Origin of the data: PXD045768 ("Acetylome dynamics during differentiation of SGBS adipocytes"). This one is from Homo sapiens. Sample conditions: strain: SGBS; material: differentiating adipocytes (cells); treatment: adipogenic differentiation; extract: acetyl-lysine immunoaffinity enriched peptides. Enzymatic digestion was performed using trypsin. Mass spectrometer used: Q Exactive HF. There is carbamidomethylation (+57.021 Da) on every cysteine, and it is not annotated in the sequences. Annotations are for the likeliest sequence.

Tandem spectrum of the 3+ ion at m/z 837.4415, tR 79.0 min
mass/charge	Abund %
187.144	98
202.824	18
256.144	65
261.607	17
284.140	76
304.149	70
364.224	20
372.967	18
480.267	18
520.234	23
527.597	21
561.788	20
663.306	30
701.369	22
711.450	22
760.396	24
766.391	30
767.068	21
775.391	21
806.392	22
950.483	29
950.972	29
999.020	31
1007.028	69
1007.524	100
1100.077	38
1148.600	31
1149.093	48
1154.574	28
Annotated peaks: 663.306 [y5]; 950.483 [y15++]; 1007.028 [y16++ +L]; 1100.077 [y17++ +W]; 1148.600 [y18++ +P]; 480.267 [b4-H2O]; 187.144 [a2]; 1007.524 [y16++ isotope]; 1149.093 [y18++ isotope]
Top candidate: TIPWLEDRVPQK[Acetyl]TIQEMQQK (0.75); alternatively TIPWLEDRVPQKTIQEMQQK[Acetyl] (0.10)
The fragments leave the site open.
From protein: Alpha-actinin-4 (ACTN4, O43707)
Observed mass: 2509.303 Da